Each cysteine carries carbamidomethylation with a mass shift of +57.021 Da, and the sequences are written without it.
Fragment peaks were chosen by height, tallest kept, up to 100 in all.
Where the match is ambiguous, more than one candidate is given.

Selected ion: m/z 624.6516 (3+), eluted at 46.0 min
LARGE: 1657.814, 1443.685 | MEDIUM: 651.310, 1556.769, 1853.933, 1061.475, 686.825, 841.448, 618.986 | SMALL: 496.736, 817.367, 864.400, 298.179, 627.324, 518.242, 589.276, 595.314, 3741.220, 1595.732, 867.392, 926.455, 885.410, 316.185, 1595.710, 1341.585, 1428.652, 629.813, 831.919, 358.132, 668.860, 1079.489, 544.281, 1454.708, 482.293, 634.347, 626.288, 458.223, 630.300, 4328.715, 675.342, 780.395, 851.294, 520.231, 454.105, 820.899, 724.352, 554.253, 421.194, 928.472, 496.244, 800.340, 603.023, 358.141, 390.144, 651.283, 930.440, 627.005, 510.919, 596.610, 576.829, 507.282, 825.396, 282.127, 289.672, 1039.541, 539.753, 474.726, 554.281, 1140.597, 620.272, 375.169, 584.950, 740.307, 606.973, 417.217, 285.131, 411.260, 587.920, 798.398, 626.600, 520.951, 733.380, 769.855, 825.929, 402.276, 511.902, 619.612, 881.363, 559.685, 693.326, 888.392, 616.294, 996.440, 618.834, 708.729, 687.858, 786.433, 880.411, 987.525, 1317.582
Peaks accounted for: 421.194 (y3+), 518.242 (y4+), 589.276 (y5+), 817.367 (y7+), 930.440 (y8+), 629.813 (y11++), 686.825 (y12++), 1443.685 (y13+), 1556.769 (y14+), 1657.814 (y15+), 316.185 (b3+), 576.829 (b11++), 800.340 (y7-NH3+), 820.899 (y15-NH3++), 298.179 (b3-H2O+), 411.260 (b4-H2O+), 482.293 (b5-H2O+), 668.860 (b13-H2O++), 618.986 (precursor-NH3+++)
Putative IDs:
* TLTLANGDRIPMAPNCK: 99%
Mods: only the fixed ones
Chemical formula: C78H134N24O25S2
Monoisotopic mass: 1870.9393 Da
Mass error: -3.4 ppm
Intensity explained: 46%
Backbone bonds with an ion: 11 of 16
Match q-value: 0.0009

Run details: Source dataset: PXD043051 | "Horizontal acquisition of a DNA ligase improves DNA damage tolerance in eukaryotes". Sample from Adineta vaga. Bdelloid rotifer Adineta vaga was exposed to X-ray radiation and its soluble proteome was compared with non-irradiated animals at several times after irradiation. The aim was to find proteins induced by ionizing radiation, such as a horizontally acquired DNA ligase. Sample details: material: whole animal soluble protein extract. For digestion, trypsin was used. Measured on timsTOF Pro.